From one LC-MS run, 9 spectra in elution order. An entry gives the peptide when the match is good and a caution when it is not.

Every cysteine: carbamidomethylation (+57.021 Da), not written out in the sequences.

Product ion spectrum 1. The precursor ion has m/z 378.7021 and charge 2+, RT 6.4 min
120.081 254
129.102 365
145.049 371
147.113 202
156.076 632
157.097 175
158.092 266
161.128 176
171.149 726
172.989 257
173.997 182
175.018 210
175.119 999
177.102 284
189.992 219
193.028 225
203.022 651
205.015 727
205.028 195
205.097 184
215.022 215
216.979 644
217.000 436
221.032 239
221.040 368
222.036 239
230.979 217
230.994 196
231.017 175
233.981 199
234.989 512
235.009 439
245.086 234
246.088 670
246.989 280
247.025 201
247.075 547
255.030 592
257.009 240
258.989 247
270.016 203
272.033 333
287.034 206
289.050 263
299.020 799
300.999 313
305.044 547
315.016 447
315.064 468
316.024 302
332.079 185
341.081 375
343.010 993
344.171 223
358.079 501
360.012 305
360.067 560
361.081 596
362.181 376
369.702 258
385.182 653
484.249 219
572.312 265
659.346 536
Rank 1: PSTAPQR 50%; alternatively another sequence or form 50%
Fragment matches: 175.119 (y1) | 572.312 (y5) | 659.346 (y6) | 158.092 (y1-NH3) | 157.097 (a2) | 369.702 (precursor-H2O 2+)

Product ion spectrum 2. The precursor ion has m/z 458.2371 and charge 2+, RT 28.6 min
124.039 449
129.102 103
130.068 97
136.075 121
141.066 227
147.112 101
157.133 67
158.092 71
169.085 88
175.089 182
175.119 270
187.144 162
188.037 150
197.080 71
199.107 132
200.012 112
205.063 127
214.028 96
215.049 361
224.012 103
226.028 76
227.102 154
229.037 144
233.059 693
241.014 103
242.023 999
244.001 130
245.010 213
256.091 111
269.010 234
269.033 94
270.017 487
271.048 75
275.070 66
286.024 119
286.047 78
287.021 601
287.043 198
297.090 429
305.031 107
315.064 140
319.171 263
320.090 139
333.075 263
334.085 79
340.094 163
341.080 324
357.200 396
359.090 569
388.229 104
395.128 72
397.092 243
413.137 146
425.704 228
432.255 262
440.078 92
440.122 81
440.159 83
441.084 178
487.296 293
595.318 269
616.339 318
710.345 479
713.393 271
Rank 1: MAPEVVNR 85%; alternatively another sequence or form 15%
Fragment matches: 175.119 (y1) | 388.229 (y3) | 487.296 (y4) | 616.339 (y5) | 713.393 (y6) | 357.200 (y6 2+) | 158.092 (y1-NH3) | 175.089 (a2)

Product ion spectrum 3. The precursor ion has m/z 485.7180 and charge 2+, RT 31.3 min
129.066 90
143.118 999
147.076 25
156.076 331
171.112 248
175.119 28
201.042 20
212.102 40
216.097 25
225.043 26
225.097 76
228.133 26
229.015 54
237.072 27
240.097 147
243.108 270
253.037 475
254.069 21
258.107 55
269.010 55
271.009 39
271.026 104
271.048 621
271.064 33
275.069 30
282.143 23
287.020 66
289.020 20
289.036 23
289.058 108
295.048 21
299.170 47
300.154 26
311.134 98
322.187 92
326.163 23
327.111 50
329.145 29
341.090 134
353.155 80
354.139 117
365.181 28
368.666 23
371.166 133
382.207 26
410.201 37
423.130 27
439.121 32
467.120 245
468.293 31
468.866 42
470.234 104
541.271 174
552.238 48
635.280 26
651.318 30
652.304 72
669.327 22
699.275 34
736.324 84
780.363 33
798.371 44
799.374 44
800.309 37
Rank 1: AVTM[Oxidation]DDFR 65%; alternatively another sequence or form 35%
Fragment matches: 175.119 (y1) | 322.187 (y2) | 552.238 (y4) | 699.275 (y5) | 171.112 (b2) | 635.280 (y5-CH4SO) | 736.324 (y6-CH4SO) | 143.118 (a2)

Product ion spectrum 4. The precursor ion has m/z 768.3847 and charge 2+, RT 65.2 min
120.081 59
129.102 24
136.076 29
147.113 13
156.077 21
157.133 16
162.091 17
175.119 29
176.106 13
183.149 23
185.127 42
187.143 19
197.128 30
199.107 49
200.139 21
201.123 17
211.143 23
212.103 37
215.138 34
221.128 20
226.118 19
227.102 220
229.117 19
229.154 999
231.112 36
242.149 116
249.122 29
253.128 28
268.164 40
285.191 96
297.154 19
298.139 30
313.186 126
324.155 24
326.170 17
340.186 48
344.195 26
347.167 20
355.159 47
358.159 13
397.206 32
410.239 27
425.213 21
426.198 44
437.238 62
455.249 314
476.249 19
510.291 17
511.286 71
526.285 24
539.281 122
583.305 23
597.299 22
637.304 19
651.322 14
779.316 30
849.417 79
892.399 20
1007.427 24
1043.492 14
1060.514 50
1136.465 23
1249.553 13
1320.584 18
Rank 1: FTLNPNPTGVQNPH 85%; alternatively another sequence or form 15%
Fragment matches: 156.077 (y1) | 253.128 (y2) | 651.322 (y6) | 849.417 (y8) | 425.213 (y8 2+) | 1060.514 (y10) | 249.122 (b2) | 476.249 (b4) | 1043.492 (y10-NH3) | 231.112 (b2-H2O) | 344.195 (b3-H2O) | 221.128 (a2) | 120.081 (imm. F)

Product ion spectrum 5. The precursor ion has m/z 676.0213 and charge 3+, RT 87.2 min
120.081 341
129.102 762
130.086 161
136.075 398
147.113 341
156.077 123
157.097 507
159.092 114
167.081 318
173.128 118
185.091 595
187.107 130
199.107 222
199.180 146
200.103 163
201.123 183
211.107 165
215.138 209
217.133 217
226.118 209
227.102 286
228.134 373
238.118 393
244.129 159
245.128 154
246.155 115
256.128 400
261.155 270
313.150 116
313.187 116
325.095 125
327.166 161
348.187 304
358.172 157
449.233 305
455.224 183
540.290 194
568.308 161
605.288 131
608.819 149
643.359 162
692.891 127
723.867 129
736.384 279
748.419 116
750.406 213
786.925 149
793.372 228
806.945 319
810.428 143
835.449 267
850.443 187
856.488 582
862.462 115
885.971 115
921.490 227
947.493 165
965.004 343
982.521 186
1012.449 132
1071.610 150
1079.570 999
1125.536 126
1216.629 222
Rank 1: PSAAQLLEHPFVSSITSNK 99%
Fragment matches: 147.113 (y1) | 261.155 (y2) | 348.187 (y3) | 449.233 (y4) | 736.384 (y7) | 835.449 (y8) | 982.521 (y9) | 1079.570 (y10) | 540.290 (y10 2+) | 1216.629 (y11) | 608.819 (y11 2+) | 885.971 (y16 2+) | 921.490 (y17 2+) | 965.004 (y18 2+) | 185.091 (b2) | 256.128 (b3) | 327.166 (b4) | 455.224 (b5) | 568.308 (b6) | 810.428 (b8) | 947.493 (b9) | 129.102 (y1-H2O) | 130.086 (y1-NH3) | 244.129 (y2-NH3) | 167.081 (b2-H2O) | 238.118 (b3-H2O) | 723.867 (b14-H2O 2+) | 157.097 (a2) | 228.134 (a3) | 173.128 (SI-CO internal) | 187.107 (VS internal) | 200.103 (AQ internal) | 201.123 (SI internal) | 215.138 (IT internal) | 217.133 (PF-CO internal) | 245.128 (PF internal) | 313.187 (AQL internal) | 358.172 (SAAQ internal) | 120.081 (imm. F)

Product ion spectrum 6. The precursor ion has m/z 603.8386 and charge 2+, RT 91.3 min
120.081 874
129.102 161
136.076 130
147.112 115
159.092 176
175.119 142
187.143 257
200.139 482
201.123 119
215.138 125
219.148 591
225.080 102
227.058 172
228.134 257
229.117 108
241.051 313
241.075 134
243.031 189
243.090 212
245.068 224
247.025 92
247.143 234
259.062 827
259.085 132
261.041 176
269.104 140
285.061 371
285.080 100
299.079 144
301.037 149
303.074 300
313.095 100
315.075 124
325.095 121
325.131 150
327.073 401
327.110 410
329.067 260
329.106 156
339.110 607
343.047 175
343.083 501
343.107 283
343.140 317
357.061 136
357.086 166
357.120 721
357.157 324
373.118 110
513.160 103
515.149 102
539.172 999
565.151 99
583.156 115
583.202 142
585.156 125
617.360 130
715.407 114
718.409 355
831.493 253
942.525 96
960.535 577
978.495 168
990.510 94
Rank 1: FVELTESLLR 90%
Fragment matches: 175.119 (y1) | 617.360 (y5) | 718.409 (y6) | 831.493 (y7) | 960.535 (y8) | 247.143 (b2) | 942.525 (y8-H2O) | 219.148 (a2) | 120.081 (imm. F)

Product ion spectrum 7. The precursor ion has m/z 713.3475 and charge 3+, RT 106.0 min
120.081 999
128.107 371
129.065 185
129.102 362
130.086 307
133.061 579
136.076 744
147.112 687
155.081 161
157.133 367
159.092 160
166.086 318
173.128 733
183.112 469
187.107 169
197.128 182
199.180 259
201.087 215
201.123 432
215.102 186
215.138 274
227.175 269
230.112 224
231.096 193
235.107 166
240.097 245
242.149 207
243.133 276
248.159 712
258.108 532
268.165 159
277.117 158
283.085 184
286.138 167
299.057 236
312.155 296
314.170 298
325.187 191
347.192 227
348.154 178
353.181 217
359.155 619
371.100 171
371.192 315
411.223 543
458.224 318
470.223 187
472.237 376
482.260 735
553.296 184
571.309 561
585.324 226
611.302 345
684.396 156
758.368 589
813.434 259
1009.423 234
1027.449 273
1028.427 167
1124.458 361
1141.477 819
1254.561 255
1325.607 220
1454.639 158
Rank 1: VTEQLIEAINN[Ammonia-loss]GDFEAYTK 60%; alternatively VTEQLIEAIN[Ammonia-loss]NGDFEAYTK 10%; alternatively another sequence or form 30%
Fragment matches (best match): 147.112 (y1) | 248.159 (y2) | 411.223 (y3) | 482.260 (y4) | 611.302 (y5) | 758.368 (y6) | 1141.477 (y10) | 1254.561 (y11) | 1325.607 (y12) | 1454.639 (y13) | 201.123 (b2) | 458.224 (b4) | 571.309 (b5) | 684.396 (b6) | 813.434 (b7) | 129.102 (y1-H2O) | 130.086 (y1-NH3) | 1009.423 (y9-H2O) | 1124.458 (y10-NH3) | 183.112 (b2-H2O) | 312.155 (b3-H2O) | 553.296 (b5-H2O) | 173.128 (a2) | 199.180 (LI-CO internal) | 201.087 (EA internal) | 215.138 (IE-CO internal) | 227.175 (LI internal) | 230.112 (EQ-CO internal) | 231.096 (TE internal) | 235.107 (AY internal) | 240.097 (EQ-H2O internal) | 242.149 (QL internal) | 243.133 (IE internal) | 258.108 (EQ internal) | 277.117 (FE internal) | 314.170 (IEA internal) | 348.154 (FEA internal) | 353.181 (EQL-H2O internal) | 359.155 (TEQ internal) | 371.192 (EQL internal) | 472.237 (TEQL internal) | 120.081 (imm. F) | 136.076 (imm. Y)

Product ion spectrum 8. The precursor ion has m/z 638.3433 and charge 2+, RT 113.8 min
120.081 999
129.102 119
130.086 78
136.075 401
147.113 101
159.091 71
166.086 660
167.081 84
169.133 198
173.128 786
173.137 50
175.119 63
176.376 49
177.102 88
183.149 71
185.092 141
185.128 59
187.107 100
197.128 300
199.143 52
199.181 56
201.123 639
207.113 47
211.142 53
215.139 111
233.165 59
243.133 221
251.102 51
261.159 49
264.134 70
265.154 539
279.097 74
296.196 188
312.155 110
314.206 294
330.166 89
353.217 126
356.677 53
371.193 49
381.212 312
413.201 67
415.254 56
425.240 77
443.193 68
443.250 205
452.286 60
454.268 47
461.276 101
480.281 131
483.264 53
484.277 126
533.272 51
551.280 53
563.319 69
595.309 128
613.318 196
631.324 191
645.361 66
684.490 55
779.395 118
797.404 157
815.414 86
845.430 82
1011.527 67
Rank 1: SLLESTPSPVVF 99%
Fragment matches: 166.086 (y1) | 265.154 (y2) | 461.276 (y4) | 645.361 (y6) | 201.123 (b2) | 314.206 (b3) | 443.250 (b4) | 631.324 (b6) | 815.414 (b8) | 1011.527 (b10) | 296.196 (b3-H2O) | 425.240 (b4-H2O) | 613.318 (b6-H2O) | 797.404 (b8-H2O) | 173.128 (a2) | 415.254 (a4) | 167.081 (PS-H2O internal) | 169.133 (PV-CO internal) | 185.092 (PS internal) | 197.128 (PV internal) | 199.143 (VV internal) | 215.139 (LE-CO internal) | 243.133 (LE internal) | 312.155 (LES-H2O internal) | 330.166 (LES internal) | 381.212 (PSPV internal) | 480.281 (PSPVV internal) | 120.081 (imm. F)

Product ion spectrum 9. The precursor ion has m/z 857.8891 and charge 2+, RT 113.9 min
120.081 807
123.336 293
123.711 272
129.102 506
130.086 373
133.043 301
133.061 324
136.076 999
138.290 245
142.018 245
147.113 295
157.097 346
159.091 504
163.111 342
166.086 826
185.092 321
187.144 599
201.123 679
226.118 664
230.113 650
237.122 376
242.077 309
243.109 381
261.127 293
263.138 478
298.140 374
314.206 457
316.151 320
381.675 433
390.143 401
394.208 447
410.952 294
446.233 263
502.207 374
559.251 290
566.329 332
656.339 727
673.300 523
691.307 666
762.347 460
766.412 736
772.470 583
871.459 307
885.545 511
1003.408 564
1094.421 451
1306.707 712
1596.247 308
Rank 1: NQM[Oxidation]STIAGDCLLSAAF 90%
Fragment matches: 166.086 (y1) | 237.122 (y2) | 243.109 (b2) | 390.143 (b3) | 691.307 (b6) | 762.347 (b7) | 1094.421 (b10) | 673.300 (b6-H2O) | 230.113 (SAA internal) | 314.206 (LLS internal) | 120.081 (imm. F) | 133.043 (imm. C(cam))

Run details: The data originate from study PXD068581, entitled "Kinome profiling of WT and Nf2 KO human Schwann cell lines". Biological source: Homo sapiens. Kinome profiling of an immortalized human Schwann cell line (02.3 2lambda) comparing a control line with three NF2 knockout clones generated by CRISPR-Cas9, to find kinases altered by NF2 loss in schwannoma models. Kinases were enriched by multiplexed inhibitor beads and measured by LC-MS/MS. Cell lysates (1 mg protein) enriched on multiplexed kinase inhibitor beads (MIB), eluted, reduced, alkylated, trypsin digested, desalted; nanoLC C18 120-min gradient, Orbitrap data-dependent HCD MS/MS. Recorded for this sample: strain: hTERT ipn02.3 2lambda Schwann cell line; material: cultured Schwann cells; genotype: NF2 knockout; clone: NF2 knockout clone 3; medium: DMEM with 10% fetal bovine serum; extract: multiplexed kinase inhibitor bead (MIB) enrichment. Protein cleavage by trypsin. The peptide ions were fragmented by HCD; the mass spectrometer was Q Exactive HF.